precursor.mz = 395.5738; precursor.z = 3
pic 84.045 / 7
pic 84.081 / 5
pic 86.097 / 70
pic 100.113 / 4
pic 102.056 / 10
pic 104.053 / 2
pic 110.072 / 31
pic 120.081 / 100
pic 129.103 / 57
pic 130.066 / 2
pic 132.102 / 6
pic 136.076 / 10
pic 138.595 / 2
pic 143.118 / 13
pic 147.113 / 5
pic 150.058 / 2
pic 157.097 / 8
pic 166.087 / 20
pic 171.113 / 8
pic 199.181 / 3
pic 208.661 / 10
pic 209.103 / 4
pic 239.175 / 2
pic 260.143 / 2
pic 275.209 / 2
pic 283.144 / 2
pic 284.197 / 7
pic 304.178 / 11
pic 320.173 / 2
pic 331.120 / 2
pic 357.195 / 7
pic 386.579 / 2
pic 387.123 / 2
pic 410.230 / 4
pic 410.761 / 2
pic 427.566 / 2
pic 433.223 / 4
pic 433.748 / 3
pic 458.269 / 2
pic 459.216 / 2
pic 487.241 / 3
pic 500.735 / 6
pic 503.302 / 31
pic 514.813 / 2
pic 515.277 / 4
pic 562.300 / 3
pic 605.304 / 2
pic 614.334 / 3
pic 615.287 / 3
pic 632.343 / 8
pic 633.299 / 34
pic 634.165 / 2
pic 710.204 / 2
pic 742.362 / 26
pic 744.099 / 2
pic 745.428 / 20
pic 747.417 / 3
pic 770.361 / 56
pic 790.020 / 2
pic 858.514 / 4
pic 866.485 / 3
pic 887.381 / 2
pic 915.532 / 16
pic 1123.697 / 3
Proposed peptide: GVIGLLEPMKK (99%)
Molecular formula: C54H97N13O14S
Share of listed intensity explained: 40%
Bond coverage: 8 of 10
Protein: Regulator of chromosome condensation (RCC1, P18754)
Protein's organism: Homo sapiens
Precursor neutral mass: 1183.700 Da
Residues the ladder does not order: G1-V2, P8-M9
What each peak is: 147.113 y1, 275.209 y2, 503.302 y4, 632.343 y5, 745.428 y6, 858.514 y7, 915.532 y8, 458.269 y8 2+, 514.813 y9 2+, 157.097 b2, 614.334 y5-H2O, 129.103 a2, 284.197 int IGL, 357.195 int PMK, 84.045 imm. E-H2O, 84.081 imm. K-NH3, 86.097 imm. L/I, 102.056 imm. E, 104.053 imm. M

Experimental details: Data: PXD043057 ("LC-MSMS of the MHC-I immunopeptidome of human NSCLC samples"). Sampled organism(s): Homo sapiens. Sample details: material: lung tumor tissue; clinical group: non-small cell lung carcinoma; extract: MHC class I immunoprecipitation (W6/32), eluted peptides. No protease was used to prepare these peptides. Which instrument? orbitrap.